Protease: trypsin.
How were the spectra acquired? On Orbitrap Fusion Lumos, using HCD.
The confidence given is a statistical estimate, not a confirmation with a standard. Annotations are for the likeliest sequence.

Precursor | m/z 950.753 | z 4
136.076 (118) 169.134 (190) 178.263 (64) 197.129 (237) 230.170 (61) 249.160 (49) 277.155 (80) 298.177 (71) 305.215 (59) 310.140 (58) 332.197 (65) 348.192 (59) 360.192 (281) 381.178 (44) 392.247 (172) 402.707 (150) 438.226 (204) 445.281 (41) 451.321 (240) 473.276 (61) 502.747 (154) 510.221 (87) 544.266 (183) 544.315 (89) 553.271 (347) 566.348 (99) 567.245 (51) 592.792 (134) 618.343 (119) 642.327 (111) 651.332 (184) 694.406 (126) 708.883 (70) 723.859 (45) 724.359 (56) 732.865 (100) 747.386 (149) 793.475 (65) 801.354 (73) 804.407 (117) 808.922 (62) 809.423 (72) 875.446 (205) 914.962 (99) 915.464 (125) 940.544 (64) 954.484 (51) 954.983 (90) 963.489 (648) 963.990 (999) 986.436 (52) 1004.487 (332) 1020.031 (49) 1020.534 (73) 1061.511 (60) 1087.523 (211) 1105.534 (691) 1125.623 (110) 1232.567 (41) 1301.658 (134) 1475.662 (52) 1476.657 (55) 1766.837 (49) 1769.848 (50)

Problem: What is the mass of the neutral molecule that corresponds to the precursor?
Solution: The expression (m/z − 1.00728) × 4 evaluates to 3798.983 Da.

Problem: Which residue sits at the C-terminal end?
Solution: K, lysine.

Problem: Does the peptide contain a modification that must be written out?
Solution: Yes, modified as follows: a TMTpro tag on the N-terminus and a TMTpro tag on K30.

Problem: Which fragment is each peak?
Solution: Y immonium = 136.076, PV-CO internal = 169.134, PV internal = 197.129, YL-CO internal = 249.160, YL internal = 277.155, TPV internal = 298.177, whole tag = 305.215, PPD internal = 310.140, YLA internal = 348.192, PVY internal = 360.192, PPDA internal = 381.178, b1 = 392.247, y1 = 451.321, PVYL internal = 473.276, PPDAE internal = 510.221, PVYLA internal = 544.315, y2 = 566.348, PPDAEG internal = 567.245, b3 = 618.343, y3 = 694.406, y10++ = 708.883, b4 = 747.386, y4 = 793.475, b5 = 804.407, y12++ = 808.922, y12++ M+1 = 809.423, b6 = 875.446, y14++ = 914.962, y14++ M+1 = 915.464, y5 = 940.544, y15-H2O++ = 954.484, y15-NH3++ = 954.983, y15++ = 963.489, y15++ M+1 = 963.990, b7 = 1004.487, y16++ = 1020.031, y16++ M+1 = 1020.534, b8-H2O = 1087.523, b8 = 1105.534, y7 = 1125.623, b10 = 1301.658

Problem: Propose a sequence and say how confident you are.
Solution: (tmtpro)-SPEEGAETPVYLALLPPDAEGPHGQFVQDK(tmtpro)
How sure: 99%